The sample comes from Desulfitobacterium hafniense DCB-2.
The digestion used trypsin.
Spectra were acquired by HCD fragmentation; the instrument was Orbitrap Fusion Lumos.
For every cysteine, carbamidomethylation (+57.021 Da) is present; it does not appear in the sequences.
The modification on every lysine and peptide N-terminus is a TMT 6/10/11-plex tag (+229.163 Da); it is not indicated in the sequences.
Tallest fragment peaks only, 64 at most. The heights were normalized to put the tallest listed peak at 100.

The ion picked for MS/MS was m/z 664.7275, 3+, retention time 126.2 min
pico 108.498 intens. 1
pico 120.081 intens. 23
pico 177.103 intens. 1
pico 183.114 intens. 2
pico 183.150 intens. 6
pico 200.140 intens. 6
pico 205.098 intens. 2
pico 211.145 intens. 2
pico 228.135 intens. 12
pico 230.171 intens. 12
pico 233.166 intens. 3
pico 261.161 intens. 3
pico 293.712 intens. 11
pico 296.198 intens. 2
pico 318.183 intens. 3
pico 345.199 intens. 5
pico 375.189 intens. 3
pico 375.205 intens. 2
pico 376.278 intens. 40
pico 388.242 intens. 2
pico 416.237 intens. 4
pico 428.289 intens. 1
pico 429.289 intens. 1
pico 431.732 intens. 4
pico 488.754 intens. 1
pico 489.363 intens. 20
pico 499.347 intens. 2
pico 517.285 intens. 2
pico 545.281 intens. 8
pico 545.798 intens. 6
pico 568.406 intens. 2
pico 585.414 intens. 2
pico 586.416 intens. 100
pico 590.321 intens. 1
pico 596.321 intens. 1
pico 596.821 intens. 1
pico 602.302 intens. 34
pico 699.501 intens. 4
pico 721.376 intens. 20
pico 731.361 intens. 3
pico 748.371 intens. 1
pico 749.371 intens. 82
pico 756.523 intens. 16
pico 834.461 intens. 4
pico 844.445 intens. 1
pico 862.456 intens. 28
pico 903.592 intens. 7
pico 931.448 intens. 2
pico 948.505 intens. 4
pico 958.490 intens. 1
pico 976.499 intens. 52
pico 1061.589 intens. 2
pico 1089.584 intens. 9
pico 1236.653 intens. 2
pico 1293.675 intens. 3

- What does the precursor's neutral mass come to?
  (m/z − 1.00728) × 3 = 1991.161 Da.

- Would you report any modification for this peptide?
  Modifications to report: none.

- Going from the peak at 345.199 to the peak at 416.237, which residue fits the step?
  It works out to 71.038, which fits alanine (A) (residue mass 71.037).

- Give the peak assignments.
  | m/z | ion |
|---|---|
| 120.081 | imm F |
| 177.103 | internal GF-CO |
| 183.150 | internal LP-CO |
| 200.140 | internal IN-CO |
| 205.098 | internal GF |
| 211.145 | internal LP |
| 228.135 | internal IN |
| 230.171 | cleaved tag |
| 233.166 | internal FI-CO |
| 261.161 | internal FI |
| 293.712 | y3 2+ |
| 318.183 | internal GFI |
| 345.199 | b1 |
| 375.205 | internal FIN |
| 376.278 | y1 |
| 388.242 | a2 |
| 416.237 | b2 |
| 489.363 | y2 |
| 517.285 | a3 |
| 545.281 | b3 |
| 568.406 | y3-H2O |
| 586.416 | y3 |
| 602.302 | b4 |
| 699.501 | y4 |
| 721.376 | a5 |
| 731.361 | b5-H2O |
| 749.371 | b5 |
| 756.523 | y5 |
| 834.461 | a6 |
| 844.445 | b6-H2O |
| 862.456 | b6 |
| 903.592 | y6 |
| 948.505 | a7 |
| 958.490 | b7-H2O |
| 976.499 | b7 |
| 1061.589 | a8 |
| 1089.584 | b8 |
| 1236.653 | b9 |
| 1293.675 | b10 |

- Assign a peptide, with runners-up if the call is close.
  DAEGFINLFGLPLK 0.99

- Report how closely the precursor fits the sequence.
  Computed m/z 664.7239, giving +5.5 ppm error.